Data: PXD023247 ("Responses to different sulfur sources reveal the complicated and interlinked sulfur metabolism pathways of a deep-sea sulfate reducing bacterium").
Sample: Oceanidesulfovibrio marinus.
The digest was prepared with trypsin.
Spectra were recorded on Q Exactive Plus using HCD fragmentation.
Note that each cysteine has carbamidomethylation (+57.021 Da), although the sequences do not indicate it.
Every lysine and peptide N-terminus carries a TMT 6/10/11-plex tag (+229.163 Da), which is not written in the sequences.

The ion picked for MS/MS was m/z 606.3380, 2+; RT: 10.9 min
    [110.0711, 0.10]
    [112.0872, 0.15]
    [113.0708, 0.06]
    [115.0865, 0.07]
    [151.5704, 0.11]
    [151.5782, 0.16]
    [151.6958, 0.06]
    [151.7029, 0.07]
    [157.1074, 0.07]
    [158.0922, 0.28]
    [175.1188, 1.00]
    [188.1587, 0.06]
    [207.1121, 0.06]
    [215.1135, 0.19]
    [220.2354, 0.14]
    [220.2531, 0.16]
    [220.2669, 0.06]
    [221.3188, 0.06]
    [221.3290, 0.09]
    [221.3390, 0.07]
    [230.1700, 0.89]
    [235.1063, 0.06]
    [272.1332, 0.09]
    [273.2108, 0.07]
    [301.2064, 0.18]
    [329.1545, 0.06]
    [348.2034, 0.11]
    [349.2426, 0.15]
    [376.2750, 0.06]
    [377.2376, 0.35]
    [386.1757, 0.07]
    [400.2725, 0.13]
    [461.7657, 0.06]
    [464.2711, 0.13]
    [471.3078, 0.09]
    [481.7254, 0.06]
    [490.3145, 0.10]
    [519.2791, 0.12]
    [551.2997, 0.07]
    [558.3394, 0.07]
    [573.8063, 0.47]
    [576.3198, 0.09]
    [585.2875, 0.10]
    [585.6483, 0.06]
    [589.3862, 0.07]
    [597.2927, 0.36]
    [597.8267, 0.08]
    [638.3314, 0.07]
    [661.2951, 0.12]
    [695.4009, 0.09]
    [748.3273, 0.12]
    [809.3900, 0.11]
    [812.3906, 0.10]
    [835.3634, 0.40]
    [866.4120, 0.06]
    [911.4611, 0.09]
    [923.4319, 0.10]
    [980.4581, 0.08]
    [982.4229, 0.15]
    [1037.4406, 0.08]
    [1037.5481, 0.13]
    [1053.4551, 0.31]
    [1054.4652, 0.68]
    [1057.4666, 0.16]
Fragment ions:
| m/z | ion |
|---|---|
| 175.1188 | y1 |
| 812.3906 | y7 |
| 911.4611 | y8 |
| 301.2064 | b1 |
| 400.2725 | b2 |
| 471.3078 | b3 |
| 558.3394 | b4 |
| 695.4009 | b5 |
| 348.2034 | b5^2 |
| 461.7657 | b7^2 |
| 1037.5481 | b8 |
| 519.2791 | b8^2 |
| 157.1074 | y1-18 |
| 158.0922 | y1-17 |
| 272.1332 | y2-18 |
| 386.1757 | y3-18 |
| 273.2108 | a1 |
| 597.8267 | precursor-17^2 |
| 110.0711 | H immonium |
| 112.0872 | R-17 immonium |
| 230.1700 | intact tag |
ID: AVASHLNDR
ID confidence: very strong
Next best: none
Modified residues: only the fixed ones
Formula: C48[13C]4H87N16[15N]O16
Precursor mass error: -0.6 ppm
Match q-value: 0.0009
Taxon: Oceanidesulfovibrio marinus
Measured neutral mass: 1210.661 Da
Order taken from the database: L6-N7
Probably mixed in: FSSSGGGGGGGR/2 at m/z 606.30, with b3 551.2997, b4 638.3314, y9 661.2951, y10 748.3273, b7 809.3900, y11 835.3634, b8 866.4120, b9 923.4319, b10 980.4581